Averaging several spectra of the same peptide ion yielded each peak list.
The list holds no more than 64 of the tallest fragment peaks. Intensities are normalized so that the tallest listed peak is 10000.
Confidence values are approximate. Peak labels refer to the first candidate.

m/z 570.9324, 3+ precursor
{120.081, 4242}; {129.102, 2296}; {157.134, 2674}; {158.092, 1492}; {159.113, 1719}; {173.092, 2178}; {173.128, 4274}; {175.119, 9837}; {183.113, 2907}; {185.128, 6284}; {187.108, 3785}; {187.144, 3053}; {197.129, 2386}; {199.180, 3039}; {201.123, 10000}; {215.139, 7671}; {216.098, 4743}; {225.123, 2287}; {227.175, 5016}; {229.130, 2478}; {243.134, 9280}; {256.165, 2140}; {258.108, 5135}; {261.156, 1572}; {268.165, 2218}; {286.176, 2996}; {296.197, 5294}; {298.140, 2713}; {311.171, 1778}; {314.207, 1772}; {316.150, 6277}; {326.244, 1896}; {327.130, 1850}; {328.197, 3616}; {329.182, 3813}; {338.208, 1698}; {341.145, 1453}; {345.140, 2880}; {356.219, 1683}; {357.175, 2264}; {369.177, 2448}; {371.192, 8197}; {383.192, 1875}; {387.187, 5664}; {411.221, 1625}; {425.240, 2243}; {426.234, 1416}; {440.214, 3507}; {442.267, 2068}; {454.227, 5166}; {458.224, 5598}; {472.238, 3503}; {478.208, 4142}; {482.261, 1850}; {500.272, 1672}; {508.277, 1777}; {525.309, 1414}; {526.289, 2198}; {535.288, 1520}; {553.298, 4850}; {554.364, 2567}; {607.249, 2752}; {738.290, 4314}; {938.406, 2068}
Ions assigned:
120.081 → imm F
129.102 → y1-H2O
173.092 → a2
258.108 → b3
261.156 → y2
478.208 → y4
607.249 → y5
738.290 → y6
938.406 → y8
Candidate sequences:
1) AEGPTAFVSIMEGC(+57.02)NK, highly likely
PTMs: carbamidomethylation on C14; Molecular formula: C72H115N19O25S2; Explained intensity: 13%; Source protein: tRNA-2-methylthio-N(6)-dimethylallyladenosine synthase (miaB, P0AEI1); Protein positions: 144-159; Order taken from the database: A1-G3, P4-V8, S9-I10, G13-C14, N15-K16

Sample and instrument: Sample origin: Escherichia coli. Acquired with HCD fragmentation.